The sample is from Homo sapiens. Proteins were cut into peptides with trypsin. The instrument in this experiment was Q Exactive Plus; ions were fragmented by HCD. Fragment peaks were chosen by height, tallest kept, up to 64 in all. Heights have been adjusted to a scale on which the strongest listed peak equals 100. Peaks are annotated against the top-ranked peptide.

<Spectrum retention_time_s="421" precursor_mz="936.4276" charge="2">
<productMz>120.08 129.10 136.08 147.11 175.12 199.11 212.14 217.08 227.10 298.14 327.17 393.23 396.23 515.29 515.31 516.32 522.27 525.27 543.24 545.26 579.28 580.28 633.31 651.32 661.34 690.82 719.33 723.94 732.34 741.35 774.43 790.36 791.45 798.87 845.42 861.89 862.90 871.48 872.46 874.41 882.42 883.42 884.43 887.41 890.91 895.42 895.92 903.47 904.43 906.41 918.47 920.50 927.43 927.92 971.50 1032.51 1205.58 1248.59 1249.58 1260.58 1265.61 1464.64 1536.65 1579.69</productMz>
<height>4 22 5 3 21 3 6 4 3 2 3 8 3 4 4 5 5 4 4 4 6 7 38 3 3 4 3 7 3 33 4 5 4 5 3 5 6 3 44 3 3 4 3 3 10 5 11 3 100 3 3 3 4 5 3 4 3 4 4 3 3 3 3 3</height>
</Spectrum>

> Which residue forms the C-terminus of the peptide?
Arginine (R)

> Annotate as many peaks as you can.
120.08 (imm(F)) | 175.12 (y1+) | 212.14 (b2-CH4SO+) | 327.17 (b3-CH4SO+) | 393.23 (y3+) | 522.27 (y4+) | 525.27 (y8++) | 543.24 (b5-CH4SO+) | 633.31 (y10++) | 661.34 (y5-NH3+) | 690.82 (y11++) | 732.34 (y12-H2O++) | 741.35 (y12++) | 774.43 (y6-NH3+) | 791.45 (y6+) | 798.87 (y13++) | 862.90 (y14++) | 903.47 (y7-NH3+) | 904.43 (prec-CH4SO++) | 920.50 (y7+) | 927.43 (prec-H2O++) | 927.92 (prec-NH3++) | 1032.51 (y8-NH3+) | 1248.59 (y10-NH3+) | 1265.61 (y10+) | 1579.69 (y13-NH3+)

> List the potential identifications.
M(ox)KDTDSEEEIREAFR - 0.99

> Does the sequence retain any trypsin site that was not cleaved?
2 left uncut: after K2 and R11.

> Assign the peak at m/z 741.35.
The identity of the m/z 741.35 peak is y12++: the last 12 residues (TDSEEEIREAFR), charge 2+.

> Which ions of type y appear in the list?
y1, y3, y4, y6, y7, y8, y10, y11, y12, y13 and y14.